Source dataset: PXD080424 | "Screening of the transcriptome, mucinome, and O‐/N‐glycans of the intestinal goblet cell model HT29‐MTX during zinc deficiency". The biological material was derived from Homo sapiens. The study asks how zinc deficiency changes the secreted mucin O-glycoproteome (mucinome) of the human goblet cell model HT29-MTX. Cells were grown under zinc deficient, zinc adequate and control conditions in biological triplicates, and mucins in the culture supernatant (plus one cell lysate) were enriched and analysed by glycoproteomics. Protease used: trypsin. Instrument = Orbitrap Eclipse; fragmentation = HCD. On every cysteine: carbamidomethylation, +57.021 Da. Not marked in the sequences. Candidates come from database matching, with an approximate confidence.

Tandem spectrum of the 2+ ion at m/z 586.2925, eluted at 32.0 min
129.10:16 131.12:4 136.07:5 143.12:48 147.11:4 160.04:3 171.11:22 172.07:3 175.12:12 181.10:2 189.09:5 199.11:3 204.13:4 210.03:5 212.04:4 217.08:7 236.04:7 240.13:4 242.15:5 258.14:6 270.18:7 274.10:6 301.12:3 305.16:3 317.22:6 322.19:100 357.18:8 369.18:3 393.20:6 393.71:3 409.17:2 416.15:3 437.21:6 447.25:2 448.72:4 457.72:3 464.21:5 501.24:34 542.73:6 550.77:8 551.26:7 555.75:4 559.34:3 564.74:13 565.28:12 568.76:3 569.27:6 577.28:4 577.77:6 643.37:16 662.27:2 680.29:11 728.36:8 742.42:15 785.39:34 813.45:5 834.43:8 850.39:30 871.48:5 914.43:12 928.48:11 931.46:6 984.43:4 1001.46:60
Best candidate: AVSEGYKDFR (prob. 99%)
Chemical formula: C52H78N14O17
Monoisotopic mass: 1170.5669 Da
Cleavages seen: 8 of 9
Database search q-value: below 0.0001
Species: Homo sapiens
Observed mass: 1170.570 Da
Order not fixed by the main ion series: Y6-K7
Interpreted peaks:
- y2, 322.19
- y8, 1001.46
- a2, 143.12
- y6, 785.39
- y8++, 501.24
- b8, 850.39
- b2, 171.11
- y1, 175.12
- y7, 914.43
- y5, 728.36
- y9++, 550.77
- int(SE), 217.08
- y3, 437.21
- y6++, 393.20
- b3, 258.14
- prec-NH3++, 577.77
- int(SEG), 274.10
- int(SE-CO), 189.09
- imm. Y, 136.07
- int(GYKD), 464.21
- prec-H2O++, 577.28
- y7-H2O++, 448.72
- y8-NH3, 984.43
- b3-H2O, 240.13
- y2-NH3, 305.16
- b4-H2O, 369.18
- y7++, 457.72